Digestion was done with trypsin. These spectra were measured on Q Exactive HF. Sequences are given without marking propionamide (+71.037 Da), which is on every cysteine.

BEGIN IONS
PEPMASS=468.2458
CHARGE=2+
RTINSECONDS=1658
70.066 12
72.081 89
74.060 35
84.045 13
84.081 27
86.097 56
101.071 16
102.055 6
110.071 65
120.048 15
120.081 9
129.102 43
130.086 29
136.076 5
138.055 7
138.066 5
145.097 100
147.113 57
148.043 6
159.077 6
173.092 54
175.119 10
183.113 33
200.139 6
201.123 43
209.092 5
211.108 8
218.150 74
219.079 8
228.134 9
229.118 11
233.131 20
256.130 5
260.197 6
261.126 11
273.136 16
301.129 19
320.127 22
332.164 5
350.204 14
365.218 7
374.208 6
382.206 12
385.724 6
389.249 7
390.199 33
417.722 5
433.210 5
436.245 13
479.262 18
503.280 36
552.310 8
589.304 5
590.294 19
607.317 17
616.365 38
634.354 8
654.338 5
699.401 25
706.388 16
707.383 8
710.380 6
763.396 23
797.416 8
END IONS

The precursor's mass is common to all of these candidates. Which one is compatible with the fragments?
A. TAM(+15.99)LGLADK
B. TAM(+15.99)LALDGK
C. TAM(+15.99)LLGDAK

It is C, TAM(+15.99)LLGDAK. Matched b and y ions: 9 for A, 9 for B and 11 for C.

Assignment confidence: 0.99
Fragment ions: 74.060 a1, 84.081 immonium K-17, 86.097 immonium L/I, 129.102 y1-18, 130.086 y1-17, 145.097 a2, 147.113 y1, 173.092 b2, 200.139 y2-18, 201.123 y2-17, 218.150 y2, 219.079 internal-AM(+15.99), 233.131 internal-M(+15.99)L-28, 256.130 b3-64, 261.126 internal-M(+15.99)L, 320.127 b3, 332.164 internal-AM(+15.99)L, 350.204 y7-64^2, 374.208 internal-M(+15.99)LL, 382.206 y7^2, 385.724 y8-64^2, 390.199 y4, 417.722 y8^2, 433.210 b4, 436.245 p-64^2, 503.280 y5, 616.365 y6, 699.401 y7-64, 763.396 y7